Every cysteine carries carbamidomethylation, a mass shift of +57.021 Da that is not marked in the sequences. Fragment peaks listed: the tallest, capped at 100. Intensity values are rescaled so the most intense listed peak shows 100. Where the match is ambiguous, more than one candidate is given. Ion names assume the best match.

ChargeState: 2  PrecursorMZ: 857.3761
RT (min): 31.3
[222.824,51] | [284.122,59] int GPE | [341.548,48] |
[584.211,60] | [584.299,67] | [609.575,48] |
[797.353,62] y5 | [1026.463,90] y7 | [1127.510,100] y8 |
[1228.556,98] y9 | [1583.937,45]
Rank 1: SDGPETTTQCK(lac)FDR - 40%
Measured neutral mass: 1712.738 Da

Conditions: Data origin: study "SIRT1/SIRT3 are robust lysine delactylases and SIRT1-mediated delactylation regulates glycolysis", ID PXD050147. Species of origin: Homo sapiens. Sample details: strain: HepG2; material: cells; health: hepatoblastoma; genotype: SIRT1 knockout; extract: lysine lactylation peptide enrichment (pan anti-Kla). Protein cleavage by trypsin. Data were collected with HCD fragmentation on Q Exactive HF.